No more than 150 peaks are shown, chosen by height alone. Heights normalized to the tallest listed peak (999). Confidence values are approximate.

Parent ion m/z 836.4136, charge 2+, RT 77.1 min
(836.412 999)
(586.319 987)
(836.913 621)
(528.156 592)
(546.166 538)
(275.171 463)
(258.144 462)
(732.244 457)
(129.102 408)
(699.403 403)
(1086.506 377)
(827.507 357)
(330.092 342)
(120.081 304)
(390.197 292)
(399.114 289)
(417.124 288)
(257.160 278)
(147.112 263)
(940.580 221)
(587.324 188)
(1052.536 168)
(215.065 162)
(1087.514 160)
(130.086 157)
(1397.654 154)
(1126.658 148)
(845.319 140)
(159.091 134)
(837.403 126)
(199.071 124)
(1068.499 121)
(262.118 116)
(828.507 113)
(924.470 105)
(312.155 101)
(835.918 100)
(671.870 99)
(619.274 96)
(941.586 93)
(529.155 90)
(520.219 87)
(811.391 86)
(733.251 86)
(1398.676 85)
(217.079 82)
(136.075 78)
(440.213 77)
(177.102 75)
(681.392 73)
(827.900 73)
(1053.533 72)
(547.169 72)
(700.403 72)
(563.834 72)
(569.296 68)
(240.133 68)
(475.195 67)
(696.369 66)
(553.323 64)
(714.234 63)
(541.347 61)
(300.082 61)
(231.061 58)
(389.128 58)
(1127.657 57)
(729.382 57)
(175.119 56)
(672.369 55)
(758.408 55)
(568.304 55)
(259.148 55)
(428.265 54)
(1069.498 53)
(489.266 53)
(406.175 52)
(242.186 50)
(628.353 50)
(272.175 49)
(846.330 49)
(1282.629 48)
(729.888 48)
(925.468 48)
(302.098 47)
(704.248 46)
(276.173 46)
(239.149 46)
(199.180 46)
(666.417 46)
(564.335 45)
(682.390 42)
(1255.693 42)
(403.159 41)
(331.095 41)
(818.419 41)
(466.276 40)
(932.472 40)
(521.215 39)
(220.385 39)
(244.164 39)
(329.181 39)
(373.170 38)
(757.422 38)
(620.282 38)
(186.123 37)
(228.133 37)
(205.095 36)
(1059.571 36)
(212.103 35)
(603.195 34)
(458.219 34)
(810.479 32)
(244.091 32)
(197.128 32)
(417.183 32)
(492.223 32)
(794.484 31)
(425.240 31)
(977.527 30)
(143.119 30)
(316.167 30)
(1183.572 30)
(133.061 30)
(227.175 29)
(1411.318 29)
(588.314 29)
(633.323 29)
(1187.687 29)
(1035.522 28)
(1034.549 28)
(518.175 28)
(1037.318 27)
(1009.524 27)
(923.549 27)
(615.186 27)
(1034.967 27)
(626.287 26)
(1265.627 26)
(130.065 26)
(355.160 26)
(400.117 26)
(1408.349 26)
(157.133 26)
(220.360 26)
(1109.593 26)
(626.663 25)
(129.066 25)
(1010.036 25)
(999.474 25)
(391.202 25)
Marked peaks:
m/z 836.412: precursor²⁺
m/z 586.319: y5
m/z 836.913: precursor²⁺ M+1
m/z 528.156: b5-H2O
m/z 546.166: b5
m/z 275.171: y2
m/z 258.144: y2-NH3
m/z 732.244: b6
m/z 129.102: y1-H2O
m/z 699.403: y6
m/z 1086.506: b9
m/z 330.092: b3
m/z 390.197: y3
m/z 399.114: b4-H2O
m/z 417.124: b4
m/z 257.160: y2-H2O
m/z 147.112: y1
m/z 940.580: y8
m/z 587.324: y5 M+1
m/z 215.065: b2
m/z 1087.514: b9 M+1
m/z 130.086: y1-NH3
m/z 1397.654: b12
m/z 1126.658: y9
m/z 159.091: immonium W
m/z 199.071: internal-SE-H2O
m/z 1068.499: b9-H2O
m/z 312.155: internal-PVD
m/z 671.870: y11²⁺
m/z 941.586: y8 M+1
m/z 529.155: b5-H2O M+1
m/z 733.251: b6 M+1
m/z 217.079: internal-SE
m/z 440.213: internal-PVDQ
m/z 681.392: y6-H2O
m/z 827.900: precursor-NH3²⁺
m/z 547.169: b5 M+1
m/z 700.403: y6 M+1
m/z 563.834: y9²⁺
m/z 569.296: y5-NH3
m/z 714.234: b6-H2O
m/z 541.347: internal-WLKL
m/z 231.061: internal-DD
m/z 389.128: a4
m/z 1127.657: y9 M+1
m/z 729.382: y12²⁺
m/z 672.369: y11²⁺ M+1
m/z 568.304: y5-H2O
m/z 259.148: y2-NH3 M+1
m/z 428.265: internal-WLK
m/z 1069.498: b9-H2O M+1
m/z 489.266: y4
m/z 242.186: internal-LK
m/z 628.353: y10²⁺
m/z 1282.629: b11
m/z 729.888: y12²⁺ M+1
m/z 302.098: a3
m/z 704.248: a6
m/z 276.173: y2 M+1
m/z 564.335: y9²⁺ M+1
m/z 682.390: y6-H2O M+1
m/z 1255.693: y10
m/z 403.159: internal-SEW
m/z 331.095: b3 M+1
m/z 373.170: y3-NH3
m/z 244.091: internal-DQ
m/z 197.128: internal-PV
m/z 425.240: internal-LPVD
m/z 518.175: a5
m/z 923.549: y8-NH3
m/z 400.117: b4-H2O M+1
m/z 391.202: y3 M+1
Sequence: [Acetyl]-GDDSEWLKLPVDQK (99%)
Modified residues: acetylation on the N-terminus
Chemical formula: C74H114N18O26
Mass error: -1.5 ppm
Backbone bonds with an ion: 11 of 13
Protein: Cytoskeleton-associated protein 5 (CKAP5, Q14008)
Organism: Homo sapiens
Order taken from the database: G1-D2, L7-K8

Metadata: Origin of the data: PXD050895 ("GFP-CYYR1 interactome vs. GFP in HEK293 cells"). Organism(s): Homo sapiens. Sample details: strain: HEK293; material: cell lysate; extract: GFP-Trap affinity pull-down. Digestion of the proteins employed trypsin. The mass spectrometer used was Q Exactive HF-X, with HCD as the fragmentation method.